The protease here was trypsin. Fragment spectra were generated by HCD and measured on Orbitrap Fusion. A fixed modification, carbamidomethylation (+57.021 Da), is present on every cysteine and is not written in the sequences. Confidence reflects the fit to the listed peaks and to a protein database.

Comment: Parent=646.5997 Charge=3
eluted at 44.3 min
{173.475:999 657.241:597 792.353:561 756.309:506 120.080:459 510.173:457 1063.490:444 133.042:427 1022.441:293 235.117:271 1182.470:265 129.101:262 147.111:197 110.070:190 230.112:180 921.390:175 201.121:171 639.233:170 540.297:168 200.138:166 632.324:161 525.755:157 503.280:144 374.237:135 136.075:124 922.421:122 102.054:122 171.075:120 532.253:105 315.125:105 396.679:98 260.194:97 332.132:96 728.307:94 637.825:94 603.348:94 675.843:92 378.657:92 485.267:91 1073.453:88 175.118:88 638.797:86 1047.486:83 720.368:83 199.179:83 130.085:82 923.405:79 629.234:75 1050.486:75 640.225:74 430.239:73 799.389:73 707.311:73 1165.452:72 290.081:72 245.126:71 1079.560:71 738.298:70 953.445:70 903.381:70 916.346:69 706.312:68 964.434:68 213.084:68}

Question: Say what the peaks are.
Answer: 147.111 = y1 +K, 260.194 = y2 +L, 374.237 = y3 +N, 503.280 = y4 +E, 632.324 = y5 +E, 792.353 = y6 +C, 396.679 = y6(2+), 921.390 = y7 +E, 1022.441 = y8 +T, 1182.470 = y9 +C, 235.117 = b2 +HP, 510.173 = b4 +DC, 657.241 = b5 +F, 756.309 = b6 +V, 378.657 = b6(2+), 916.346 = b7 +C, 129.101 = y1-18, 130.085 = y1-17, 485.267 = y4-18, 903.381 = y7-18, 1165.452 = y9-17, 332.132 = b3-18, 639.233 = b5-18, 738.298 = b6-18, 213.084 = PD internal, 290.081 = EC internal, 102.054 = imm. E, 110.070 = imm. H, 120.080 = imm. F, 133.042 = imm. C(cam)

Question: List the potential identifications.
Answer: HPDCFVCTECEENLK
Est. probability: 99%

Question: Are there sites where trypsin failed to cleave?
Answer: No site was missed.